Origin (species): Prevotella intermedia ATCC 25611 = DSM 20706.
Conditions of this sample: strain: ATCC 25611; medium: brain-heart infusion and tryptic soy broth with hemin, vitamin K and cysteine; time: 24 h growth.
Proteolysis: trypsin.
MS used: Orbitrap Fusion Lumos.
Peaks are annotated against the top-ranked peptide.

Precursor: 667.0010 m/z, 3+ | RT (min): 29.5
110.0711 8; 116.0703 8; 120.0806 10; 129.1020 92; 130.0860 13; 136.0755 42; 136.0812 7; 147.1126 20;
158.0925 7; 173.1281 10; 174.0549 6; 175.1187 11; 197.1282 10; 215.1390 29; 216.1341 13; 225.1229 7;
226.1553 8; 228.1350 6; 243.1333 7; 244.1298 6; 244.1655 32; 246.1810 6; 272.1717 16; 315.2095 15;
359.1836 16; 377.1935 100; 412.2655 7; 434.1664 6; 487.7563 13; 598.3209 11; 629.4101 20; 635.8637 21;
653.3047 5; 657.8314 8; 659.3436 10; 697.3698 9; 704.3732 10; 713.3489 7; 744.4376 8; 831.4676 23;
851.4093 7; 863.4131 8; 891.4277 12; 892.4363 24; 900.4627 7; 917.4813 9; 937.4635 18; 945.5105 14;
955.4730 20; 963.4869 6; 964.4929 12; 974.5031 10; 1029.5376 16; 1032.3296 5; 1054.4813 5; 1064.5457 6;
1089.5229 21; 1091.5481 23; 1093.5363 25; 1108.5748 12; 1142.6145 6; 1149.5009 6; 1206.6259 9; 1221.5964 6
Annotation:
147.1126: y1
246.1810: y2
629.4101: y5
315.2095: y5^2+
744.4376: y6
831.4676: y7
945.5105: y8
1108.5748: y9
892.4363: y14^2+
216.1341: b2
891.4277: b7
1054.4813: b8
129.1020: y1-H2O
130.0860: y1-NH3
1091.5481: y9-NH3
434.1664: internal-TW[Dioxidation]N
136.0755: Imm-Y
ID: SKTW[Dioxidation]NLEYNSDNRLVK
Chance of being right: 80%